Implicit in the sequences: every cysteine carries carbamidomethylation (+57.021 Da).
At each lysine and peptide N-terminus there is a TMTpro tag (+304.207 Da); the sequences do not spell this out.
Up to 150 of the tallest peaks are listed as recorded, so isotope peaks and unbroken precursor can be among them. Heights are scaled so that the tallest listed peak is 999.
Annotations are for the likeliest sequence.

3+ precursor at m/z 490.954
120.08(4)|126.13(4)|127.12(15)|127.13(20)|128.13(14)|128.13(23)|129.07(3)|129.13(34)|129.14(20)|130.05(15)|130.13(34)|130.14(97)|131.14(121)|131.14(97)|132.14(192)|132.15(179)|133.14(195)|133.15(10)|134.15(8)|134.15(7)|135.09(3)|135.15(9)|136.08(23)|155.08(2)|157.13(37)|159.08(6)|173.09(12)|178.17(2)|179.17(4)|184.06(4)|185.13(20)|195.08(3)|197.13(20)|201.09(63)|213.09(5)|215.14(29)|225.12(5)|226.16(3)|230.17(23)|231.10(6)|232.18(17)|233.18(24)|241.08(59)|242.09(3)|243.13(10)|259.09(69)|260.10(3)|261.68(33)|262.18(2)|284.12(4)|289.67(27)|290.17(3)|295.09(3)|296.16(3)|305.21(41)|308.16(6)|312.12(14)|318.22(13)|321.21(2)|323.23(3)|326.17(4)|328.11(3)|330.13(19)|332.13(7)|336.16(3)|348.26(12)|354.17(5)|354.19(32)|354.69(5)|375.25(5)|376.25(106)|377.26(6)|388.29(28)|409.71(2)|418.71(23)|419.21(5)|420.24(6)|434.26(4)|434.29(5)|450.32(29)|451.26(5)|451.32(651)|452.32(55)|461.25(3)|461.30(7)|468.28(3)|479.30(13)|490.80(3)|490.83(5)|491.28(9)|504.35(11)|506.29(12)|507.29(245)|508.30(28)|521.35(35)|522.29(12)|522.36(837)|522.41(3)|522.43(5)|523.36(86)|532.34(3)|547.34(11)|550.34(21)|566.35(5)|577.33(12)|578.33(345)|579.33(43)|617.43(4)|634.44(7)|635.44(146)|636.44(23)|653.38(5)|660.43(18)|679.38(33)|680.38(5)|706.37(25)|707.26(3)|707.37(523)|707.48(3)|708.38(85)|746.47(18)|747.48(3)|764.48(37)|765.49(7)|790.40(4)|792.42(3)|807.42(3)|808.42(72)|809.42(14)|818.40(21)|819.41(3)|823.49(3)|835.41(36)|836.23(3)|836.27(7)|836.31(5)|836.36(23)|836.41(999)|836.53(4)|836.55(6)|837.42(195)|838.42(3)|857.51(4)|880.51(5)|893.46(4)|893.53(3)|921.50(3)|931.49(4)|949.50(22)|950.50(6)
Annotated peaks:
* 451.32 = y1+
* 226.16 = y1++
* 522.36 = y2+
* 261.68 = y2++
* 635.44 = y3+
* 318.22 = y3++
* 764.48 = y4+
* 893.53 = y5+
* 376.25 = b1+
* 507.29 = b2+
* 578.33 = b3+
* 707.37 = b4+
* 836.41 = b5+
* 949.50 = b6+
* 434.29 = y1-NH3+
* 504.35 = y2-H2O+
* 617.43 = y3-H2O+
* 746.47 = y4-H2O+
* 818.40 = b5-H2O+
* 931.49 = b6-H2O+
* 348.26 = a1+
* 479.30 = a2+
* 550.34 = a3+
* 679.38 = a4+
* 808.42 = a5+
* 921.50 = a6+
* 157.13 = internal LA-CO
* 173.09 = internal AE-CO
* 185.13 = internal LA
* 201.09 = internal AE
* 215.14 = internal EL-CO
* 225.12 = internal EL-H2O
* 231.10 = internal EE-CO
* 241.08 = internal EE-H2O
* 243.13 = internal EL
* 259.09 = internal EE
* 312.12 = internal AEE-H2O
* 330.13 = internal AEE
* 332.13 = internal MAE
* 305.21 = tag ion
* 126.13 = reporter ion
* 127.12 = reporter ion
* 127.13 = reporter ion
* 128.13 = reporter ion
* 128.13 = reporter ion
* 129.13 = reporter ion
* 129.14 = reporter ion
* 130.13 = reporter ion
* 130.14 = reporter ion
* 131.14 = reporter ion
* 131.14 = reporter ion
* 132.14 = reporter ion
* 132.15 = reporter ion
* 133.14 = reporter ion
* 133.15 = reporter ion
* 134.15 = reporter ion
* 134.15 = reporter ion
* 135.15 = reporter ion
* 242.09 = internal EE-H2O iso1
* 260.10 = internal EE iso1
* 262.18 = y2++ iso1
* 377.26 = b1+ iso1
* 452.32 = y1+ iso1
* 508.30 = b2+ iso1
* 523.36 = y2+ iso1
* 579.33 = b3+ iso1
* 636.44 = y3+ iso1
* 680.38 = a4+ iso1
* 708.38 = b4+ iso1
* 747.48 = y4-H2O+ iso1
* 765.49 = y4+ iso1
* 809.42 = a5+ iso1
* 819.41 = b5-H2O+ iso1
* 837.42 = b5+ iso1
* 838.42 = b5+ iso2
* 950.50 = b6+ iso1
ID: AMAEELAK (0.99)
Modified residues: only the fixed ones; Monoisotopic mass: 1469.8409 Da; Intensity explained: 90%; Bonds covered: 7 of 7; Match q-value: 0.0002; Taxon: Mus musculus; Precursor neutral mass: 1469.840 Da

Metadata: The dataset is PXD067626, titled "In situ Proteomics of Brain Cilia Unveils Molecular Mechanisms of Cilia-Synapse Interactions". Organism of origin: Mus musculus. Streptavidin bead enrichment of biotinylated proteins, on-bead trypsin digestion, TMTpro labelling, pooling, high-pH reversed-phase fractionation (6 or 12 fractions); nanoLC on Accucore C18 with FAIMS on Orbitrap Exploris 480 or Ascend, HCD MS2. Recorded for this sample: extract: streptavidin-enriched biotinylated proteins; fraction: fraction 5. Protease used: trypsin. These are HCD spectra.